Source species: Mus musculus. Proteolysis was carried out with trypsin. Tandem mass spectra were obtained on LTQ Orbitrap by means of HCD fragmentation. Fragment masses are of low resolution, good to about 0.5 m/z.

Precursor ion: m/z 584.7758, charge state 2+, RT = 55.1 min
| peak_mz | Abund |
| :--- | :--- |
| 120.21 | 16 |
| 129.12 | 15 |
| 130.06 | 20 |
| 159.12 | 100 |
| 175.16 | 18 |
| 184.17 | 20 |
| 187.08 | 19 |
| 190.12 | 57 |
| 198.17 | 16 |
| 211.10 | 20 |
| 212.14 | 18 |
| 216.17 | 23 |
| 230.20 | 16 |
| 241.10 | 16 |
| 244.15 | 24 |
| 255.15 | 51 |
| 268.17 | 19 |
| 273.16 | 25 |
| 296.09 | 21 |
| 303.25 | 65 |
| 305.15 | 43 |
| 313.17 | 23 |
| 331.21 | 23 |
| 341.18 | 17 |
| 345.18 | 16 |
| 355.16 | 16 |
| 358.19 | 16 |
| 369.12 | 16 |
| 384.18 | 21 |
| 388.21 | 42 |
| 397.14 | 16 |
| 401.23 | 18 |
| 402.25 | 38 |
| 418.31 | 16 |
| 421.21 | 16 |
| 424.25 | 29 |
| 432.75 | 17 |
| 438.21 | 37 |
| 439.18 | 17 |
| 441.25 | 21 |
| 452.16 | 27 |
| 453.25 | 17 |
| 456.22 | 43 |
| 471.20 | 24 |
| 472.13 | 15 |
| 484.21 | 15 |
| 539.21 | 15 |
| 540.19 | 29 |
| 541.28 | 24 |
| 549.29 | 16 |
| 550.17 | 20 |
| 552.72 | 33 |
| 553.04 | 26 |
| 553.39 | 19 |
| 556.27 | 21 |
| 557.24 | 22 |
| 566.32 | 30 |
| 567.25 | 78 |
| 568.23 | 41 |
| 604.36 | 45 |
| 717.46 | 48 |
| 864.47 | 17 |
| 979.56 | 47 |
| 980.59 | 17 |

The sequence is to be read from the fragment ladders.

The precursor at m/z 584.7758 with charge 2+ has a neutral mass of 1167.537 Da.

y-ion series, C-terminus onward, starting at 19.018 (water plus a proton):
y1 175.16: +156.14 = R
y2 303.25: +128.09 = K/Q
y3 418.31: +115.06 = D
y4 604.36: +186.05 = W
y5 717.46: +113.10 = L/I
y6 864.47: +147.01 = F
y7 979.56: +115.09 = D
Last y -> MH+ (whole peptide): 188.98 = residues left unassigned

From the N-terminus, the b series, with one proton (1.007) as its origin:
b? 190.12: +189.11 = residues left unassigned
b? 305.15: +115.03 = D
b? 452.16: +147.01 = F

These steps get as far as [189.11]DFLWD(K/Q)R, leaving the gaps open. Read L as L or I.

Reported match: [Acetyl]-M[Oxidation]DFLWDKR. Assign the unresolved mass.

- [Acetyl]-M[Oxidation]: calculated 189.046, observed 189.11
Peptide mass: 1167.538 Da (calculated).

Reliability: near certain
Peak assignments: W immonium = 159.12, y2 = 303.25, b1 = 190.12, y5 = 717.46, y7 = 979.56, y4 = 604.36, b2 = 305.15, a3 = 424.25, b3 = 452.16, y3-NH3 = 401.23, y1 = 175.16, y7 iso1 = 980.59, y6 = 864.47, y6 2+ = 432.75, F immonium = 120.21, y3 = 418.31